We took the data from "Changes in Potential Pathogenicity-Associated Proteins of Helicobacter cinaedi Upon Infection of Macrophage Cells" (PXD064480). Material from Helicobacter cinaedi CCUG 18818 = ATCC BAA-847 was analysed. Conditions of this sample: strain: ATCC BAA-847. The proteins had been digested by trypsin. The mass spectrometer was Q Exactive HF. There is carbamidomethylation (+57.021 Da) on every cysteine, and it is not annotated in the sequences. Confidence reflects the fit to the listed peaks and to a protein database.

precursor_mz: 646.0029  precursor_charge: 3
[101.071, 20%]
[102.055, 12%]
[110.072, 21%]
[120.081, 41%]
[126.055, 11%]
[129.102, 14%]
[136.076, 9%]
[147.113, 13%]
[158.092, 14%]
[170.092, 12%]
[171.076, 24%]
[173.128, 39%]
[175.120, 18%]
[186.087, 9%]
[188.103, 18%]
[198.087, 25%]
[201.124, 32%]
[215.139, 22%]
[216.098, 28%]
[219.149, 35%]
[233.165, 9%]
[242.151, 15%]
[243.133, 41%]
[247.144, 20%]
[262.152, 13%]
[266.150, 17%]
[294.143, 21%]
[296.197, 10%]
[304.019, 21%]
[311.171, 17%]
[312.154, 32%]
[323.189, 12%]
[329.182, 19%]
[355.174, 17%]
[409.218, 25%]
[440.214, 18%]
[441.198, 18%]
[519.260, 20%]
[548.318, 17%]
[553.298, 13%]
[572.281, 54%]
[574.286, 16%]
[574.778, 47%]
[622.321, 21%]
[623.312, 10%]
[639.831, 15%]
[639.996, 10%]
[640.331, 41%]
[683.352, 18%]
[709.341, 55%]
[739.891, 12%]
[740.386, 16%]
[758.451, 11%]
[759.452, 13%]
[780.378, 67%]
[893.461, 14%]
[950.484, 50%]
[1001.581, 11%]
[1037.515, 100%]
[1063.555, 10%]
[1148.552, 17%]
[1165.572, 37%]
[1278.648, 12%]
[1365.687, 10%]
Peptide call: QSLELSLQSGLAHYFSR
Estimated confidence: 99%
Bonds covered: 15 of 16 | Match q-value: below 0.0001 | Precursor neutral mass: 1934.987 Da
Fragment matches:
- 1037.515: y9
- 780.378: y6
- 709.341: y5
- 572.281: y4
- 950.484: y8
- 574.778: y10-17^2+
- 243.133: LE internal
- 640.331: p-17^3+
- 120.081: immonium F
- 173.128: SL-28 internal
- 1165.572: y10
- 201.124: SL internal
- 312.154: b3-17
- 216.098: b2
- 409.218: y3
- 198.087: b2-18
- 215.139: LE-28 internal
- 110.072: immonium H
- 519.260: y9^2+
- 101.071: a1
- 329.182: b3
- 175.120: y1
- 440.214: b4-18
- 188.103: a2
- 683.352: y12^2+
- 441.198: b4-17
- 1148.552: y10-17
- 355.174: y5^2+
- 311.171: b3-18
- 574.286: y10-18^2+
- 740.386: y13^2+ 13C
- 242.151: LQ internal
- 639.831: y11^2+
- 158.092: y1-17
- 893.461: y7
- 553.298: b5-18
- 262.152: y2
- 102.055: immonium E
- 1278.648: y11
- 739.891: y13^2+
- 1365.687: y12
- 639.996: p-18^3+
- 136.076: immonium Y